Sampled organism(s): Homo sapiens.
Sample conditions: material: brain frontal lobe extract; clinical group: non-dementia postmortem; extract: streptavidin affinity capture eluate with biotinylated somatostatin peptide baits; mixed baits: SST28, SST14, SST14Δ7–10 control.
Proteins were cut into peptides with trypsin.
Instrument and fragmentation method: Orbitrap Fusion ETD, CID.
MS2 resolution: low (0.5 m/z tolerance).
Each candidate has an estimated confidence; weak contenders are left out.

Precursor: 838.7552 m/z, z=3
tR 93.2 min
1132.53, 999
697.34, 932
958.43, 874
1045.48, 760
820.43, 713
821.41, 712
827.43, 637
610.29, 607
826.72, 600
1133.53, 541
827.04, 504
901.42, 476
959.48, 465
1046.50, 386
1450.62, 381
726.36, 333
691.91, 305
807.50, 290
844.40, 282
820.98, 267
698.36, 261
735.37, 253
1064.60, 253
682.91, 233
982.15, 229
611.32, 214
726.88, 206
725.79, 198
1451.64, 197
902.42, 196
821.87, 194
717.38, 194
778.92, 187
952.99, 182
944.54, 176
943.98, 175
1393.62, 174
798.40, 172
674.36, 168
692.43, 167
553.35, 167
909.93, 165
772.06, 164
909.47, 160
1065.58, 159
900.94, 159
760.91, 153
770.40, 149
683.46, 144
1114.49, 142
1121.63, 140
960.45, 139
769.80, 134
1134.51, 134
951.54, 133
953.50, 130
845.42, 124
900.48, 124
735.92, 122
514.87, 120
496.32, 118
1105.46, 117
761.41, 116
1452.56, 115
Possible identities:
1. ISSSK[+304.2054]GSLGGGFSSGGFSGGSFSR (99%)
Modifications: an iTRAQ 8-plex tag on K5
Elemental formula: C101[13C]7H168N31[15N]O37
Bonds covered: 13 of 23
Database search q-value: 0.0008
Organism: Homo sapiens
Observed mass: 2513.244 Da
Order not shown by the fragments: I1-K5, G6-S7, G10-F12, S21-R24
Explained peaks:
y(4): 496.32
y(5): 553.35
y(6): 610.29
y(7): 697.34
y(8): 844.40
y(9): 901.42
y(10): 958.43
y(11): 1045.48
y(12): 1132.53
y(15): 1393.62
y(16): 1450.62
y(16) 2+: 725.79
b(5): 807.50
b(7): 951.54
b(8): 1064.60
b(9): 1121.63
b(12) 2+: 691.91
b(13) 2+: 735.37
b(14) 2+: 778.92
b(17) 2+: 909.93
b(18) 2+: 952.99
b(12)-H2O 2+: 682.91
b(15)-H2O 2+: 798.40
b(16)-H2O 2+: 827.04
b(17)-H2O 2+: 900.48
b(18)-H2O 2+: 943.98
y(12)-H2O or y(21) 2+: 1114.49
y(6) M+1: 611.32
y(7) M+1: 698.36
y(8) M+1: 845.42
y(9) M+1: 902.42
y(10) M+1: 959.48
y(11) M+1: 1046.50
b(8) M+1: 1065.58
y(12) M+1: 1133.53
y(16) M+1: 1451.64